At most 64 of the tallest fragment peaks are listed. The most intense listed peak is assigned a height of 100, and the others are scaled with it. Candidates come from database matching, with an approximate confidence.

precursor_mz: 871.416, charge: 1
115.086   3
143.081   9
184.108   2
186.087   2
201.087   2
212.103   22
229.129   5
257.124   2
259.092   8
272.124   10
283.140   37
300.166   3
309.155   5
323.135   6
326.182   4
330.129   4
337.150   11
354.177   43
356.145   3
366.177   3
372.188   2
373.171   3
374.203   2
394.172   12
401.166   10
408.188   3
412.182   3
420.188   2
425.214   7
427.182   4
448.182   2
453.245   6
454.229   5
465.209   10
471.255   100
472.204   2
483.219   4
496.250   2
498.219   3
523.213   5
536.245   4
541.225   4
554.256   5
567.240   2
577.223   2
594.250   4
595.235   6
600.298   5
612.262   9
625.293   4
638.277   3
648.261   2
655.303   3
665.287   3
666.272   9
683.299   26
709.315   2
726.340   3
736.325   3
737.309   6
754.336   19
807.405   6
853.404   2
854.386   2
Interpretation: AAEEPNAAV (99%)
Bond coverage: 7 of 8
Species: Homo sapiens
Matched peaks:
  374.203 y4
  471.255 y5
  600.298 y6
  143.081 b2
  272.124 b3
  401.166 b4
  498.219 b5
  612.262 b6
  683.299 b7
  754.336 b8
  454.229 y5-NH3
  594.250 b6-H2O
  595.235 b6-NH3
  665.287 b7-H2O
  666.272 b7-NH3
  736.325 b8-H2O
  737.309 b8-NH3
  115.086 a2
  373.171 a4
  655.303 a7
  726.340 a8
  853.404 p-H2O
  854.386 p-NH3
  184.108 int(PN-CO)
  186.087 int(NA)
  201.087 int(AE)
  212.103 int(PN)
  257.124 int(NAA)
  259.092 int(EE)
  283.140 int(PNA)
  330.129 int(AEE)
  354.177 int(PNAA)
  356.145 int(EEP)
  412.182 int(EPNA)
  427.182 int(AEEP)

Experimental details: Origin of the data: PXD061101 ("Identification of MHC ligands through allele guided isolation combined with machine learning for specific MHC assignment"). Species sampled: Homo sapiens. Recorded for this sample: strain: LP-1; material: cell line MHC class I immunopeptides; extract: sequential acetonitrile elution (mix). Enzyme field: none; sample not digested. The fragmentation method was HCD, and the measurements were made on Q Exactive.